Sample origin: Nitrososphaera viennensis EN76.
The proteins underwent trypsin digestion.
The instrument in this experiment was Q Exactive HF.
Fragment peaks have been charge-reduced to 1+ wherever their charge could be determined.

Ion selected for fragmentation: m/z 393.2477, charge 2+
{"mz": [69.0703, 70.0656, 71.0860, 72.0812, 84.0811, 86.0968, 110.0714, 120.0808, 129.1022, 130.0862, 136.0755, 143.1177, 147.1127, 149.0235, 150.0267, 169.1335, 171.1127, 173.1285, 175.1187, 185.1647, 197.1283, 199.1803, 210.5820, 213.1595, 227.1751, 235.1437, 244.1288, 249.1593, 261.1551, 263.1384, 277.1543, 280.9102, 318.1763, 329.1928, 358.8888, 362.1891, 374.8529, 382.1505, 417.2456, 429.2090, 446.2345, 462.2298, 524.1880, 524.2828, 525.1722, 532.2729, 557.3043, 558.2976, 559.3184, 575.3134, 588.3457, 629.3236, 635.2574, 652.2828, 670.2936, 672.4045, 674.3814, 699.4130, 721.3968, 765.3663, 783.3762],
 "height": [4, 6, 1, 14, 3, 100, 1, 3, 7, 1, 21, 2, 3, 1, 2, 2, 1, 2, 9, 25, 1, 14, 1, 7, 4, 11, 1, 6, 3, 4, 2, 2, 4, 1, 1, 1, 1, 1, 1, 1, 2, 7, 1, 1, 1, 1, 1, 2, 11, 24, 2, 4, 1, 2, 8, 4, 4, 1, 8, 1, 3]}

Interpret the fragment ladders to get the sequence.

The precursor has m/z 393.2477 and charge 2+, which gives a neutral mass of 784.481 Da.

y series (read from the C-terminus; start 19.018, water plus a proton):
y1 147.1127: +128.0949 = K
y2 261.1551: +114.0424 = N
y3 318.1763: +57.0212 = G
y4 446.2345: +128.0582 = Q
y5 559.3184: +113.0839 = L/I
y6 672.4045: +113.0861 = L/I
Between the last y ion and the whole peptide (MH+): 113.08 = L/I

Match: LLLQGNK, calculated mass 784.481 Da. Caveat: nothing in these steps tells L from I.

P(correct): 99%
Ion assignments: 147.1127 is y1 +K; 261.1551 is y2 +N; 318.1763 is y3 +G; 446.2345 is y4 +Q; 559.3184 is y5 +L; 672.4045 is y6 +L; 227.1751 is b2 +LL; 129.1022 is y1-H2O; 130.0862 is y1-NH3; 244.1288 is y2-NH3; 429.2090 is y4-NH3; 199.1803 is a2; 84.0811 is imm(K-NH3); 86.0968 is imm(L/I)